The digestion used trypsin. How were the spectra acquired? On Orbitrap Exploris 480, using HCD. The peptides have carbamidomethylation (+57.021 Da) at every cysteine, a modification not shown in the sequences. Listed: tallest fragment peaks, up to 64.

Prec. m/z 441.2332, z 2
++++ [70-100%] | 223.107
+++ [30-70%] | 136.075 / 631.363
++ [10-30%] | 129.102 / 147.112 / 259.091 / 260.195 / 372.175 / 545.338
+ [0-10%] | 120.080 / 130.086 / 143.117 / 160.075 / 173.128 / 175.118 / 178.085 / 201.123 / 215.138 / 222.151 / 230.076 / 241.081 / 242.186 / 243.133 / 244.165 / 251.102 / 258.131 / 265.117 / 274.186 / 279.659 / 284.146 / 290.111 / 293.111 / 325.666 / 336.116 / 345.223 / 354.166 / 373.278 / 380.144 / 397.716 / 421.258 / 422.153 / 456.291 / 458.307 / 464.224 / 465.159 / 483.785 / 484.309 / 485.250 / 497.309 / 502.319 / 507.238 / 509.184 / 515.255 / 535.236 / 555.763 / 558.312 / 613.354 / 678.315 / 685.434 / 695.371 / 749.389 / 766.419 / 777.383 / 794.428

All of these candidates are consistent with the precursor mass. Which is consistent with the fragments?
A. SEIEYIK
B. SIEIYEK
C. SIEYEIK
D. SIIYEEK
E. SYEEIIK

The answer is E. b and y ions matched: 4 for A, 4 for B, 5 for C, 4 for D and 10 for E.

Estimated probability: 99%
Matched peaks:
mz,ion
223.107,a(2)
631.363,y(5)
136.075,imm(Y)
147.112,y(1)
259.091,EE internal
260.195,y(2)
372.175,EEI internal
129.102,y(1)-H2O
251.102,b(2)
502.319,y(4)
794.428,y(6)
130.086,y(1)-NH3
613.354,y(5)-H2O
373.278,y(3)
354.166,EEI-H2O internal
293.111,YE internal
422.153,YEE internal
397.716,y(6)++
509.184,b(4)
265.117,YE-CO internal
243.133,EI internal
484.309,y(4)-H2O
241.081,EE-H2O internal
535.236,YEEI internal
215.138,EI-CO internal
380.144,b(3)
242.186,y(2)-H2O